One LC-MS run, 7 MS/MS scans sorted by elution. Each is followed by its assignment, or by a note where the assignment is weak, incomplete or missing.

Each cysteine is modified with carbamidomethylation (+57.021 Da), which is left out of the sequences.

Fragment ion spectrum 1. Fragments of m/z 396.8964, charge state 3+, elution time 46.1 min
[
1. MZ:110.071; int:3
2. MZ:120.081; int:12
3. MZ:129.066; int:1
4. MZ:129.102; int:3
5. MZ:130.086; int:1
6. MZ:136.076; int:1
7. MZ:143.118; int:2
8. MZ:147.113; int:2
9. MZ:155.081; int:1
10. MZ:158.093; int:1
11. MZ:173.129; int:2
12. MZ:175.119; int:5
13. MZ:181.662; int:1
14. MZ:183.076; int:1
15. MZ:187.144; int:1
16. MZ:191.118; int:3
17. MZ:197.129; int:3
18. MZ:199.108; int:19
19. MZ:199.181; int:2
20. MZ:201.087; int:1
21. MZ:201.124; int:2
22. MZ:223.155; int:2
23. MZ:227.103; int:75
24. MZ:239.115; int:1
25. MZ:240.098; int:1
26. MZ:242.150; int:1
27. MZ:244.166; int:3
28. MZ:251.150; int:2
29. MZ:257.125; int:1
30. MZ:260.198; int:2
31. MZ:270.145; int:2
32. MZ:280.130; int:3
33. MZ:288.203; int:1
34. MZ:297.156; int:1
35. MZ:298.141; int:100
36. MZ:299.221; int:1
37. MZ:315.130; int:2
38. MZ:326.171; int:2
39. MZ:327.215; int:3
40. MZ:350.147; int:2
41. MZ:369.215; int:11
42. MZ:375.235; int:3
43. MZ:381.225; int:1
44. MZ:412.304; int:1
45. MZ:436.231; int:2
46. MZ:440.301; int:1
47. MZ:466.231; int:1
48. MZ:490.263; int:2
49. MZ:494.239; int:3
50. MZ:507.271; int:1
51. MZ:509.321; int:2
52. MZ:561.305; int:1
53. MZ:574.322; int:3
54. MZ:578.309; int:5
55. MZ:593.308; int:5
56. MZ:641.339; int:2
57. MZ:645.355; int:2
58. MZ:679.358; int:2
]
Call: RAVISTADSLR (probable, 90%)
Mods: none | Theoretical neutral mass: 1187.6622 Da | Error: +4.3 ppm | Cleavages seen: 7 of 10 | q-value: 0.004 | Species: Mycobacterium tuberculosis | Precursor neutral mass: 1187.667 Da
Peaks accounted for: {"158.093": "y_1-NH3", "175.119": "y_1", "288.203": "y_2", "299.221": "a_3", "327.215": "b_3", "375.235": "y_3", "412.304": "a_4", "440.301": "b_4", "490.263": "y_4", "509.321": "b_5-H2O", "561.305": "y_5"}

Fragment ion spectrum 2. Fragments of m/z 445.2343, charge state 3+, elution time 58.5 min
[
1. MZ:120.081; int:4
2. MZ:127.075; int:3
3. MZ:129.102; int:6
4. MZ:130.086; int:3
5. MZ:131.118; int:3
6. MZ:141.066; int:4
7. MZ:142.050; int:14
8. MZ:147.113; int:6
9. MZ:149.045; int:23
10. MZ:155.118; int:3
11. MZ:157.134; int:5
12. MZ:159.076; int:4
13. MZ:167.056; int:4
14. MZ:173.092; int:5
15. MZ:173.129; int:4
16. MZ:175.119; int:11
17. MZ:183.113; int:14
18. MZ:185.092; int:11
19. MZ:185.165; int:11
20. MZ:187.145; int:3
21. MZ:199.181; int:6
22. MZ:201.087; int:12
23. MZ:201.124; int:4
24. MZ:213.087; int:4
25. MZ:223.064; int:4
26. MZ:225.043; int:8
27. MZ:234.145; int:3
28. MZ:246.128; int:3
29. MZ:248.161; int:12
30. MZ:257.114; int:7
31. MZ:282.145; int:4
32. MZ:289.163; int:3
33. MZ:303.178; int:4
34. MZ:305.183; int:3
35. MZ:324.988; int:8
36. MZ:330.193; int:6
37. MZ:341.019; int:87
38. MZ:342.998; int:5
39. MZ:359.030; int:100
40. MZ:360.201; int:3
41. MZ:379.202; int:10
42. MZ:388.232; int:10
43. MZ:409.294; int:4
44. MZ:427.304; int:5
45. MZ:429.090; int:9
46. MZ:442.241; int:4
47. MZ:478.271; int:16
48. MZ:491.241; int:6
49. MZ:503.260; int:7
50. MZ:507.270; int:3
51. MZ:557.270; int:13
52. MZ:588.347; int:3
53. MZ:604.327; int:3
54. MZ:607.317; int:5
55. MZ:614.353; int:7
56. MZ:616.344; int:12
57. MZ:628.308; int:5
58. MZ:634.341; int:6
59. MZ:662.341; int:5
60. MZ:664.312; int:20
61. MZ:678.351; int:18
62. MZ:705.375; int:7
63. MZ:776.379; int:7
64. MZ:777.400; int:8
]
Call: RDGIDAASEIASK as its M+1 isotope (favoured, 75%); or other (outside chance, 25%)
Precursor neutral mass: 1332.681 Da (M+1 peak)
Peaks accounted for: {"129.102": "y_1-H2O", "130.086": "y_1-NH3", "147.113": "y_1", "201.124": "y_4-NH3 2+", "234.145": "y_2", "305.183": "y_3", "442.241": "b_4", "557.270": "b_5", "628.308": "b_6", "634.341": "y_6", "705.375": "y_7"}

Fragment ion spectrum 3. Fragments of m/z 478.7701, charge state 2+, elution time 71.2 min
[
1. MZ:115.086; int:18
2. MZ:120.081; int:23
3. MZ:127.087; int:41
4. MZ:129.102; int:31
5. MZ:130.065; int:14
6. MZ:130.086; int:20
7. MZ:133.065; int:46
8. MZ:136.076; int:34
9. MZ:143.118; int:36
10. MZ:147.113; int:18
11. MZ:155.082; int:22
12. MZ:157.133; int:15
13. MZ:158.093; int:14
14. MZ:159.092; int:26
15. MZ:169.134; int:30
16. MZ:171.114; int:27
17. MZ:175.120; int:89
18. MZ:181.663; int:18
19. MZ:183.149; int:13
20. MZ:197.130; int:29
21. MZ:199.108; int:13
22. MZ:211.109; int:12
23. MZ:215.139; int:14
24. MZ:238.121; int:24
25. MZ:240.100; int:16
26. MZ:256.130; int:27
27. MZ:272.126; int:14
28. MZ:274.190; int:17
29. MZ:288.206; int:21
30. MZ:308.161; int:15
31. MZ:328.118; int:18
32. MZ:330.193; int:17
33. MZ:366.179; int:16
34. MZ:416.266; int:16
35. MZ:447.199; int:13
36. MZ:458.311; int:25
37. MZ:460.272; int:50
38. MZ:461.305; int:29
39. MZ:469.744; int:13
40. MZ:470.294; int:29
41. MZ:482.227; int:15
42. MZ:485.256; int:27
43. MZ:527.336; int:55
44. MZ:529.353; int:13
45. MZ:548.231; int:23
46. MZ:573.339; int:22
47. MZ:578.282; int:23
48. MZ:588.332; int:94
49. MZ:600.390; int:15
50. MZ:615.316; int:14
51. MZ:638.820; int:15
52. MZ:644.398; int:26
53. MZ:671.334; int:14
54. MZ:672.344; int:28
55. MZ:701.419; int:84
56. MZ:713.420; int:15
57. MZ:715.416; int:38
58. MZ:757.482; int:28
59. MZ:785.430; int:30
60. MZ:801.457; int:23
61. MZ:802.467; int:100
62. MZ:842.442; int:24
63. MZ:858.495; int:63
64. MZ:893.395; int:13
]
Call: GPTLQWVR (secure, 99%)
Mods: none | Theoretical neutral mass: 955.5240 Da | Error: +1.8 ppm | Cleavages seen: 6 of 7 | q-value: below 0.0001 | Species: Mycobacterium tuberculosis | Precursor neutral mass: 955.526 Da
Peaks accounted for: {"127.087": "a_2", "155.082": "b_2", "158.093": "y_1-NH3", "159.092": "immonium W", "175.120": "y_1", "238.121": "b_3-H2O", "256.130": "b_3", "274.190": "y_2", "460.272": "y_3", "588.332": "y_4", "701.419": "y_5", "785.430": "y_6-NH3", "802.467": "y_6"}
Probable co-eluting peptide: VGDLDVLAR, charge 2, m/z 479.27; its peaks: b_3 272.126, y_4 458.311, y_5 573.339, y_7 801.457

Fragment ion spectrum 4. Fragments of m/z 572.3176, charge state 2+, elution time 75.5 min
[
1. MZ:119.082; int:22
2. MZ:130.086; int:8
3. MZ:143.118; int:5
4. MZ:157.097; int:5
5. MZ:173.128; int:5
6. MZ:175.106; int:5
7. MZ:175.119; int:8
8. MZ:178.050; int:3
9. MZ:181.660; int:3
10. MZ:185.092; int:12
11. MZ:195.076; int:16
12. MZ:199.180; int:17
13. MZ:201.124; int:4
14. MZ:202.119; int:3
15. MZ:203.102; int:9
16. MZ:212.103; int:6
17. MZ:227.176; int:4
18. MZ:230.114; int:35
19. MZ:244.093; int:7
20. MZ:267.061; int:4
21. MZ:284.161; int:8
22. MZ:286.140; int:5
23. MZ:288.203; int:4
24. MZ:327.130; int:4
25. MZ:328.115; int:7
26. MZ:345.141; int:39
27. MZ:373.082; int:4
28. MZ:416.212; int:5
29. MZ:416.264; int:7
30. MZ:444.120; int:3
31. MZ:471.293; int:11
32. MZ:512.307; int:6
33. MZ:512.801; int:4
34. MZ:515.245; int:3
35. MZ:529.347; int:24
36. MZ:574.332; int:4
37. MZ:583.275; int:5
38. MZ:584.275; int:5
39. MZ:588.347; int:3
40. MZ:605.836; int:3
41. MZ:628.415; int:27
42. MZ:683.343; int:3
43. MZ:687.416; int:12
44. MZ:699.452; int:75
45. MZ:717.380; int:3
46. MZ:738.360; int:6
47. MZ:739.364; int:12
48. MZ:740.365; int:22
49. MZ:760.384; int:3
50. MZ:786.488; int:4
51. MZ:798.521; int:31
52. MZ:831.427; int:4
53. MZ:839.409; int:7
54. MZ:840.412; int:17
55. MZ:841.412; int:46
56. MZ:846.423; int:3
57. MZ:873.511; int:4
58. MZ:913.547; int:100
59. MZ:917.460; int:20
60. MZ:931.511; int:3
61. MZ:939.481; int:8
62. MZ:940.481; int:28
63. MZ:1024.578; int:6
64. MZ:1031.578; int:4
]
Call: IIAELDDLNK (probable, 90%)
Mods: none | Theoretical neutral mass: 1142.6183 Da | Error: +2.0 ppm | Cleavages seen: 3 of 9 | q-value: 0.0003 | Species: Mycobacterium tuberculosis | Precursor neutral mass: 1142.621 Da
Peaks accounted for: {"130.086": "y_1-NH3", "199.180": "a_2", "227.176": "b_2", "717.380": "y_6", "846.423": "y_7", "917.460": "y_8"}
Probable co-eluting peptide: TQDVAVLQLR, charge 2, m/z 571.83; its peaks: y_1 175.119, b_2 230.114, y_2 288.203, b_3 345.141, y_3 416.264, b_5 515.245, y_4 529.347, y_5 628.415, y_6 699.452, y_7 798.521, y_8 913.547

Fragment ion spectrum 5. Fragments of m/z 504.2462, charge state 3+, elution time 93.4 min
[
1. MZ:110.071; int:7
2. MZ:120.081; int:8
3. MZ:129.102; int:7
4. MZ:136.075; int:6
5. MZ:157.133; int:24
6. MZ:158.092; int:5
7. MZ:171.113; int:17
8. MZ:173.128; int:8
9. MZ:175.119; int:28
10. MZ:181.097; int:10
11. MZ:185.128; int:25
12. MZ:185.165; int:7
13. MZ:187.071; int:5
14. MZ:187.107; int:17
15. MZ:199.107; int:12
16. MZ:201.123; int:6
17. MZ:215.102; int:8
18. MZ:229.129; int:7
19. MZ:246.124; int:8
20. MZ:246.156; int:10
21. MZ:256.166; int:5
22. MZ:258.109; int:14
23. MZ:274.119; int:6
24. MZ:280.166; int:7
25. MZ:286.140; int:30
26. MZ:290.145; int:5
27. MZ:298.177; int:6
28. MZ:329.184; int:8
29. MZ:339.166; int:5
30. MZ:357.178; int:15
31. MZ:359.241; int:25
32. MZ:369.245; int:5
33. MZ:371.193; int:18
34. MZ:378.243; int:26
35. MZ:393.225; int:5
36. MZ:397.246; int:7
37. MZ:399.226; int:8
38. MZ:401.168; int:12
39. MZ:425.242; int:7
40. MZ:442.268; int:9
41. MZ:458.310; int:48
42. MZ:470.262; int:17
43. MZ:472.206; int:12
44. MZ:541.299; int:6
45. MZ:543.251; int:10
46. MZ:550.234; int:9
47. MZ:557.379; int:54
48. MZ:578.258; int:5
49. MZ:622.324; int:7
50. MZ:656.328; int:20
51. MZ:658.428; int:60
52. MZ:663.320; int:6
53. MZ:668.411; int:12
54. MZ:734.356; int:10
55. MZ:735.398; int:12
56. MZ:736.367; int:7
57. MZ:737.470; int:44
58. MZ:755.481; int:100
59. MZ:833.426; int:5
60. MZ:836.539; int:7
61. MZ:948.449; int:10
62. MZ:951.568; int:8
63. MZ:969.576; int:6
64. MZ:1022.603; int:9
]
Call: TVDAVGTMDEVFAR (probable, 90%)
Mods: none | Theoretical neutral mass: 1509.7133 Da | Error: +2.3 ppm | Cleavages seen: 5 of 13 | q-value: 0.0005 | Species: Mycobacterium tuberculosis | Precursor neutral mass: 1509.717 Da
Peaks accounted for: {"120.081": "immonium F", "158.092": "y_1-NH3", "173.128": "a_2", "175.119": "y_1", "201.123": "b_2", "229.129": "y_2-NH3", "246.156": "y_2", "393.225": "y_3", "736.367": "y_6"}
Probable co-eluting peptide: LAADVADVPTVVIAR, charge 3, m/z 503.96; its peaks: b_2 185.128, b_3 256.166, y_3 359.241, b_4 371.193, y_4 458.310, b_5 470.262, b_6 541.299, y_5 557.379, b_7 656.328, y_6 658.428, y_7 755.481, y_9 969.576

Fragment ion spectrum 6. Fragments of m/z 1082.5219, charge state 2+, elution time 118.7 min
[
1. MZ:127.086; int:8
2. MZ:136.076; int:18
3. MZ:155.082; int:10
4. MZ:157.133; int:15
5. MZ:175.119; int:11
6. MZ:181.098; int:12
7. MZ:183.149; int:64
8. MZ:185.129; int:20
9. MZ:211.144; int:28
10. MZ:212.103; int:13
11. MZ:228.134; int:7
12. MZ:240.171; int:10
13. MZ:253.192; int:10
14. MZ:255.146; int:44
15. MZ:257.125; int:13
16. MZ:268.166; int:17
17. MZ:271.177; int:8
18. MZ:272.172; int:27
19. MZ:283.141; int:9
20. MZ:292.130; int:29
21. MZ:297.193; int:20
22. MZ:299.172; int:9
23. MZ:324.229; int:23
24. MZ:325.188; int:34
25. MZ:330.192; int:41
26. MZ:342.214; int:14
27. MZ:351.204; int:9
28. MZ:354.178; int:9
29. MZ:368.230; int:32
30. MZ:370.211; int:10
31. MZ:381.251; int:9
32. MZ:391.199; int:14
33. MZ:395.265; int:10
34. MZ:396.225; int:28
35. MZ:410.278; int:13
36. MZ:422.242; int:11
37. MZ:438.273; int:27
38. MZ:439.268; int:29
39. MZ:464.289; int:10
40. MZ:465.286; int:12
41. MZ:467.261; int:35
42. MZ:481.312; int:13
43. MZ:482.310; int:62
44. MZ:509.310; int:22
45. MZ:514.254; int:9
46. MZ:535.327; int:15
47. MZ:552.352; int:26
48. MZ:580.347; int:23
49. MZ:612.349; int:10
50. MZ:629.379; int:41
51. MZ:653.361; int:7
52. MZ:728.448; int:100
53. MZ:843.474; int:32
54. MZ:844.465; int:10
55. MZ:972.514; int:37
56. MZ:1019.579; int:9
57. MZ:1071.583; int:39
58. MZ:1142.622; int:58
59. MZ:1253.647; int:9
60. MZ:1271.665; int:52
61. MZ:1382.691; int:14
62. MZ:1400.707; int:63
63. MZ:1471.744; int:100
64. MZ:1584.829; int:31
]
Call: YQVMMESEFPSELSVLFK (uncertain, 60%); or other (uncertain, 40%)
Precursor neutral mass: 2163.029 Da
Peaks accounted for: {"136.076": "immonium Y", "292.130": "b_2", "391.199": "b_3", "1019.579": "y_9"}
Probable co-eluting peptide: IAAGGPILAEEAVEDVFPLPR, charge 2, m/z 1082.59; its peaks: y_1 175.119, b_2 185.129, y_2 272.172, b_5 370.211, b_6 467.261, y_4 482.310, b_7 580.347, y_5 629.379, y_6 728.448, y_7 843.474, y_8 972.514, y_9 1071.583, y_10 1142.622, y_11 1271.665, y_12 1400.707, y_13 1471.744, y_14 1584.829

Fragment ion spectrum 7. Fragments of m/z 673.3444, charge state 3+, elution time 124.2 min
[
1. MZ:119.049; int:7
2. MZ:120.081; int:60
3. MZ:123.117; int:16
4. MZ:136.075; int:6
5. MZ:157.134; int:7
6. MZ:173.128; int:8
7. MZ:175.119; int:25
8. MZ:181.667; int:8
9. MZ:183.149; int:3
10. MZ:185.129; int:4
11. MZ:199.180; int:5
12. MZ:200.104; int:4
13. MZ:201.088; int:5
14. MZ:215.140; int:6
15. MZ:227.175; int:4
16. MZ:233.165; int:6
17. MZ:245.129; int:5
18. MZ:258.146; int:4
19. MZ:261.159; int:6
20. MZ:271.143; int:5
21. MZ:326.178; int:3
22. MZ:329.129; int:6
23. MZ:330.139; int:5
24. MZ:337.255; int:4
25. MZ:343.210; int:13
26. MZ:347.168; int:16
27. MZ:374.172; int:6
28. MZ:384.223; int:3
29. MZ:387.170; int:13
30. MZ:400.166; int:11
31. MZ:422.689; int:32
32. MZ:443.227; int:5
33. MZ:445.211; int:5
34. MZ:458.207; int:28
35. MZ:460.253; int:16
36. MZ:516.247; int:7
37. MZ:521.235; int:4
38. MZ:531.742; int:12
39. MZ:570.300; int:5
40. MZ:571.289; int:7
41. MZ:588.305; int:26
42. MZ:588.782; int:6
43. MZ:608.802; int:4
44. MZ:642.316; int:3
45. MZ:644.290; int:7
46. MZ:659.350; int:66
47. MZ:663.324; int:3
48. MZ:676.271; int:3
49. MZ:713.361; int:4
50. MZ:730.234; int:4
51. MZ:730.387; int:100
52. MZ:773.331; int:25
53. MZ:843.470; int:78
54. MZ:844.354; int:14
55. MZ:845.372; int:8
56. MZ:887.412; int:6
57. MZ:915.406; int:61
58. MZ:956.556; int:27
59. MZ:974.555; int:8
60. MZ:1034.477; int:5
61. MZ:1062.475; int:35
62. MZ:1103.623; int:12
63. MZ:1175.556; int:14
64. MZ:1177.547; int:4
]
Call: CPAAPFEAAFLIAAQLGDR (probable, 95%)
Mods: only the fixed ones | Theoretical neutral mass: 2017.0091 Da | Error: +1.1 ppm | Cleavages seen: 12 of 18 | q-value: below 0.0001 | Species: Mycobacterium tuberculosis | Precursor neutral mass: 2017.011 Da
Peaks accounted for: {"120.081": "immonium F", "157.134": "int IA-CO", "175.119": "y_1", "185.129": "int IA", "199.180": "int LI-CO", "200.104": "int AQ", "201.088": "int EA", "227.175": "int LI", "233.165": "int FL-CO", "245.129": "int PF", "261.159": "int FL", "271.143": "int AAQ", "329.129": "b_3", "330.139": "y_3-NH3", "347.168": "y_3", "374.172": "int PFE", "384.223": "int IAAQ", "400.166": "b_4", "443.227": "y_4-NH3", "445.211": "int APFE", "460.253": "y_4", "516.247": "int PFEAA", "570.300": "y_5-H2O", "571.289": "y_5-NH3", "644.290": "b_6", "659.350": "y_6", "713.361": "y_7-NH3", "730.387": "y_7", "773.331": "b_7", "843.470": "y_8", "887.412": "a_9", "915.406": "b_9", "956.556": "y_9", "1034.477": "a_10", "1062.475": "b_10", "1103.623": "y_10", "1175.556": "b_11"}

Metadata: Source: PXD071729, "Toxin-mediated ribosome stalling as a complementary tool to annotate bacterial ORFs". The biological material was derived from Mycobacterium tuberculosis H37Rv. Cleaved with trypsin. Source instrument: Orbitrap Eclipse.